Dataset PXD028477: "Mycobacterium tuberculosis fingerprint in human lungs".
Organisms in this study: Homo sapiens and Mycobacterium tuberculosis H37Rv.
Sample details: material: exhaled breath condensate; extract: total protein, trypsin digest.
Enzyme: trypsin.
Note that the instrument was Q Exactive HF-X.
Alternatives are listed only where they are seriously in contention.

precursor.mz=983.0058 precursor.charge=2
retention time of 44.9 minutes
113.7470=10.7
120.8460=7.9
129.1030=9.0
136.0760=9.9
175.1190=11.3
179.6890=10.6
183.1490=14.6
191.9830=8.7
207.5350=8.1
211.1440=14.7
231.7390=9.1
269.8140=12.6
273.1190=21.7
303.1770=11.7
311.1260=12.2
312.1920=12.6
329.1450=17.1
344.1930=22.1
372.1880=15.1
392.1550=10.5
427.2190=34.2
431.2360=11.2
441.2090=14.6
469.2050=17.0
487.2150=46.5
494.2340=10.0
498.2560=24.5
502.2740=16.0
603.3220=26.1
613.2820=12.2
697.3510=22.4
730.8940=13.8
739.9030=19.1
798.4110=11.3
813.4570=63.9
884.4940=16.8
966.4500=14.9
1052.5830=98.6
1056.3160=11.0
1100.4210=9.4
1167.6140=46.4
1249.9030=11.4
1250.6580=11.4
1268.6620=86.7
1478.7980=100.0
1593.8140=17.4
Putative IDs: {"TGGGVDPLTDAPAPITAQQR": 0.99}
PTMs: none; Chemical formula: C83H137N25O30; Mass error: +0.4 ppm; Explained intensity: 81%; Backbone bonds with an ion: 13 of 19; Source protein: Aspartate--tRNA(Asp/Asn) ligase (aspS, P9WFW3); Residues: 560-579; Organism: Mycobacterium tuberculosis; Neutral mass: 1963.997 Da; Residues the ladder does not order: T1-G4, P7-L8, A11-P12, P14-I15
Peak assignments: 175.12: y1; 183.15: int. PL-CO; 211.14: int. PL; 273.12: b4; 303.18: y2; 312.19: int. PLT; 329.15: int. GGVD; 344.19: a5; 372.19: b5; 427.22: int. DPLT; 431.24: y3; 469.21: b6-H2O; 487.22: b6; 498.26: int. PLTDA; 502.27: y4; 603.32: y5; 697.35: b8; 730.89: y14-H2O(2+); 739.90: y14(2+); 813.46: y7; 884.49: y8; 966.45: b11-H2O; 1052.58: y10; 1167.61: y11; 1250.66: y12-H2O; 1268.66: y12; 1478.80: y14; 1593.81: y15